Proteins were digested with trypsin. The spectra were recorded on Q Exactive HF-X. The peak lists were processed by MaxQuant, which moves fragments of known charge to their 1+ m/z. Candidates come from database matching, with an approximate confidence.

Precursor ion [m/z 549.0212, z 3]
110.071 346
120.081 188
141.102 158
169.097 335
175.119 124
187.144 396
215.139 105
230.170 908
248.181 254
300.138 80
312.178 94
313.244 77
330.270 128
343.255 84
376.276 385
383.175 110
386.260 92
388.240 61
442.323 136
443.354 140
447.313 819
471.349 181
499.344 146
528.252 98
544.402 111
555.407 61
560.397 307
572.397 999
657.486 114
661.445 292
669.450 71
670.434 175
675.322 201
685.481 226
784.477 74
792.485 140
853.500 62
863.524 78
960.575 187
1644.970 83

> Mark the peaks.
m/z 376.28: y1 +K(tmt)
m/z 447.31: y2 +A
m/z 560.40: y3 +I
m/z 661.45: y4 +T
m/z 792.49: y5 +M
m/z 863.52: y6 +A
m/z 960.58: y7 +P
m/z 215.14: b2 +TL
m/z 572.40: b3 +K(tmt)
m/z 685.48: b4 +I
m/z 187.14: a2
m/z 544.40: a3
m/z 657.49: a4
m/z 141.10: int. PA-CO
m/z 169.10: int. PA
m/z 300.14: int. PAM
m/z 443.35: int. LK(tmt)-CO
m/z 471.35: int. LK(tmt)
m/z 230.17: cleaved tag

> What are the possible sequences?
#1 TLK(tmt)IPAMTIAK(tmt), 0.99

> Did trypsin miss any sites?
1; cleavage was missed after K3.

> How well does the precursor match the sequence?
By calculation the m/z is 549.0211, which means an error of +0.2 ppm.